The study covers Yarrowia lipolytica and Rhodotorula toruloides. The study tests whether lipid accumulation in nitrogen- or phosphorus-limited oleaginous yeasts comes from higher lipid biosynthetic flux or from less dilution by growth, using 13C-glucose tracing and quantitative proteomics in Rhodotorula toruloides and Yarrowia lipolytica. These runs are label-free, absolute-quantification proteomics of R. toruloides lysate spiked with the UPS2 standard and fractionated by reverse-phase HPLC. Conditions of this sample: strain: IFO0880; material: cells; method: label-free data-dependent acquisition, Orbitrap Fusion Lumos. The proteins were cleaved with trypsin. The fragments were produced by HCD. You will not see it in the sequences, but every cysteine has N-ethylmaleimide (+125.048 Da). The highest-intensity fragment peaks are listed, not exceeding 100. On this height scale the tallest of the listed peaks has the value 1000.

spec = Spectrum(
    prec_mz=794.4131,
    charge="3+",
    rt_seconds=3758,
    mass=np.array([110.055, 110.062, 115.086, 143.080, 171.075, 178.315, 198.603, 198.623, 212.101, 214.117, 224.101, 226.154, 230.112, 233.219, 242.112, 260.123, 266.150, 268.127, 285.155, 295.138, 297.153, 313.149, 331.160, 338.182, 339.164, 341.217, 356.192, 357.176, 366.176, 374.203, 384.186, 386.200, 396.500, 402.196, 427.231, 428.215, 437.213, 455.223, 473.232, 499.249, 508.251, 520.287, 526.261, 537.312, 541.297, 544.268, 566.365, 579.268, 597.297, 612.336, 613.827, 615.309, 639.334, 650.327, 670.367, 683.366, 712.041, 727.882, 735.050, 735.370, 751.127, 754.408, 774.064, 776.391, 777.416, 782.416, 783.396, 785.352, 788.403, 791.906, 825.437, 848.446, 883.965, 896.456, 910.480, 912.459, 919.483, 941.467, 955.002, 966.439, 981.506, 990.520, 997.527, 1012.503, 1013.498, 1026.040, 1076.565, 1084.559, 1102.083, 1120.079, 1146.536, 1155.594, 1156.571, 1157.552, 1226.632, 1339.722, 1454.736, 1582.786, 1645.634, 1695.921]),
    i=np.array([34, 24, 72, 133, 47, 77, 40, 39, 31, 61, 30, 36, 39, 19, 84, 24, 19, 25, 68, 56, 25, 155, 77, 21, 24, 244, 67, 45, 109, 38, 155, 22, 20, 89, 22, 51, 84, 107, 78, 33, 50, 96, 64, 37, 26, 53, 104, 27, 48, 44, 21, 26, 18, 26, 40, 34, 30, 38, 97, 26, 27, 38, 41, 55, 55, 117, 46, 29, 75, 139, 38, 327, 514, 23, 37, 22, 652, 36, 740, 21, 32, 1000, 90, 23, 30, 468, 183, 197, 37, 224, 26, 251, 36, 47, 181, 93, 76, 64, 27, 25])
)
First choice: AASTAAAAALQDLAASSQSEPKPPK (firm, 99%)
Mods: none
Formula: C101H169N29O37
Calculated mass: 2380.2234 Da
Bonds covered: 17 of 24
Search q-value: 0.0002
Order not fixed by the main ion series: S17-E20, P21-K22, P23-K25
Annotated peaks:
ion	m/z
y3	341.217
y5	566.365
y9	997.527
y10	1084.559
y12^2	613.827
y13	1339.722
y13^2	670.367
y14	1454.736
y14^2	727.882
y15	1582.786
y15^2	791.906
y16^2	848.446
y17^2	883.965
y18^2	919.483
y19^2	955.002
y20^2	990.520
y21^2	1026.040
y22^2	1076.565
y23^2	1120.079
b2	143.080
b3	230.112
b4	331.160
b5	402.196
b6	473.232
b7	544.268
b8	615.309
b13	1155.594
b14	1226.632
y2-H2O	226.154
y15-NH3^2	783.396
y20-H2O^2	981.506
b3-H2O	212.101
b4-H2O	313.149
b5-H2O	384.186
b6-H2O	455.223
b7-H2O	526.261
b8-H2O	597.297
b22-NH3^2	1012.503
a2	115.086
a5	374.203
parent-H2O^3	788.403
internal-AAA	214.117
internal-AST-H2O	242.112
internal-AST	260.123
internal-AAAA	285.155
internal-LQD	357.176
internal-ALQD	428.215